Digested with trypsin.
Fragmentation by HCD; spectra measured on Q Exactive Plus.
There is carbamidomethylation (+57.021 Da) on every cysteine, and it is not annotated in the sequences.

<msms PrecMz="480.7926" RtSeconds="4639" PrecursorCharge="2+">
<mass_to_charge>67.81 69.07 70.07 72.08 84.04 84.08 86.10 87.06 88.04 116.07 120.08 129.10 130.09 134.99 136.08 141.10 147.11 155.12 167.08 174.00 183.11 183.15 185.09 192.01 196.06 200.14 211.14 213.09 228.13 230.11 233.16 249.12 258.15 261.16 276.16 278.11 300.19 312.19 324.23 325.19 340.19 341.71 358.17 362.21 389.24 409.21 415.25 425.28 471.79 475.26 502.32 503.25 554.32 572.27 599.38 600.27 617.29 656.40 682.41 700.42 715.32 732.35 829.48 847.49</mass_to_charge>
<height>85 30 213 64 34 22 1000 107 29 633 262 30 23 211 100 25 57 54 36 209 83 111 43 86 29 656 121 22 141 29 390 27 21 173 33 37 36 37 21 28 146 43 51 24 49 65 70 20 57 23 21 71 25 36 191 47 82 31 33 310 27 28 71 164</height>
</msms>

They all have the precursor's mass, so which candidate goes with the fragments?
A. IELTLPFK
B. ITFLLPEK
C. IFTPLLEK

C, sequence IFTPLLEK. Totals of matched b and y ions: 2 for A, 6 for B and 10 for C.

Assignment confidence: almost certain, 99%
Fragment ions: y1 +K 147.11, y2 +E 276.16, y3 +L 389.24, y4 +L 502.32, y5 +P 599.38, y5 2+ 300.19, y6 +T 700.42, y7 +F 847.49, b2 +IF 261.16, b3 +T 362.21, y1-H2O 129.10, y1-NH3 130.09, y2-H2O 258.15, y6-H2O 682.41, y6-H2O 2+ 341.71, y7-H2O 829.48, y7-H2O 2+ 415.25, a2 233.16, prec-H2O 2+ 471.79, internal-PL-CO 183.15, internal-PL 211.14, internal-FT 249.12, internal-TPL 312.19, internal-PLL 324.23, internal-TPLL 425.28, Imm-P 70.07, Imm-E-H2O 84.04, Imm-K-NH3 84.08, Imm-L/I 86.10, Imm-F 120.08